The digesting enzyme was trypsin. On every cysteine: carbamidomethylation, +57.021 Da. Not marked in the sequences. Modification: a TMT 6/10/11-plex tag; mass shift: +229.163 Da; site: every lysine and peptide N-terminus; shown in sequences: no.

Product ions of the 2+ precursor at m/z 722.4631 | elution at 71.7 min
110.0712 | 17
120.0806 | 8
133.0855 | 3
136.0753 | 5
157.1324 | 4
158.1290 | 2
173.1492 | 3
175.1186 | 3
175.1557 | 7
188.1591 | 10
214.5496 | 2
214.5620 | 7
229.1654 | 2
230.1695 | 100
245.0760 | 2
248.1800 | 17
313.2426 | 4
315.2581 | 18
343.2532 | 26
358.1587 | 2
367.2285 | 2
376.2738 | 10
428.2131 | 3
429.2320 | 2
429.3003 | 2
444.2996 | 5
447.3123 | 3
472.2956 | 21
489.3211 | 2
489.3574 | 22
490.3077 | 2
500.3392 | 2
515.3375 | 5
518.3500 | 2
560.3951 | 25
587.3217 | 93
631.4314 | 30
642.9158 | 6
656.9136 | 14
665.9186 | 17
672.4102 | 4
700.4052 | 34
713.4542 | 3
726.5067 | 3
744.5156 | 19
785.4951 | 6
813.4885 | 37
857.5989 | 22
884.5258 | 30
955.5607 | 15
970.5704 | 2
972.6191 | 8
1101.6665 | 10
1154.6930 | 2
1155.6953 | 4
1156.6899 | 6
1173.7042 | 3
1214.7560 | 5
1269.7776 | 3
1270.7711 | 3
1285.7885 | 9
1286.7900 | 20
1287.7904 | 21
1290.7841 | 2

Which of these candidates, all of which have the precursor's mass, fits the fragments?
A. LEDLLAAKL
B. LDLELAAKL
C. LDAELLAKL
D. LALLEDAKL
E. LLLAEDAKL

A

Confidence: 0.99
Fragment assignments:
y2: 489.3574
y3: 560.3951
y4: 631.4314
y5: 744.5156
y6: 857.5989
y6++: 429.3003
y7: 972.6191
y8: 1101.6665
b1: 343.2532
b2: 472.2956
b3: 587.3217
b4: 700.4052
b5: 813.4885
b6: 884.5258
b7: 955.5607
b8++: 656.9136
a1: 315.2581
a2: 444.2996
a4: 672.4102
a5: 785.4951
precursor-H2O++: 713.4542
int ED: 245.0760
int EDL: 358.1587
int AAK: 500.3392
intact tag: 230.1695